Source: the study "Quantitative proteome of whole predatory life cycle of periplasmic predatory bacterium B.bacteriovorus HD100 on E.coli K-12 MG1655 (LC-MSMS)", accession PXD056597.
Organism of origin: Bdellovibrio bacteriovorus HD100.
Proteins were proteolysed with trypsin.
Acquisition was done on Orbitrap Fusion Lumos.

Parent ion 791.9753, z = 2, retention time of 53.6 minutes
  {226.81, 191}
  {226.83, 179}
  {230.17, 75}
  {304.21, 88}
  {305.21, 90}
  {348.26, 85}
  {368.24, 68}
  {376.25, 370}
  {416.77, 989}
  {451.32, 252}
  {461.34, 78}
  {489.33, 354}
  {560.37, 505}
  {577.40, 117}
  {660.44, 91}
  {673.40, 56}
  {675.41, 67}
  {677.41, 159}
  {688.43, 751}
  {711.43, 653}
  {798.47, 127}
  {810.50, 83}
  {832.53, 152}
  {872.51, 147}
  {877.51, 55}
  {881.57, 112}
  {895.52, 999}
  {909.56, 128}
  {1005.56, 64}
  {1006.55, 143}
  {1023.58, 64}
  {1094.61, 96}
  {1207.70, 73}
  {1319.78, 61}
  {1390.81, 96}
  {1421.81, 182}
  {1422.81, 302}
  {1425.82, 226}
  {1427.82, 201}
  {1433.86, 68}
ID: [TMTpro]-ALAQPSPYK[TMTpro], 99%
Calculated mass: 1581.9376 Da | Share of listed intensity explained: 58% | Backbone bonds with an ion: 7 of 8 | Precursor neutral mass: 1581.936 Da
Ions assigned: tag ion 305.21, a1 348.26, b1 376.25, y1 451.32, a2 461.34, b2 489.33, b3 560.37, a4 660.44, b4 688.43, y3 711.43, y4 798.47, b6 872.51, y5-H2O 877.51, y5 895.52, y6-H2O 1005.56, y6-NH3 1006.55, y6 1023.58, y7 1094.61, y8 1207.70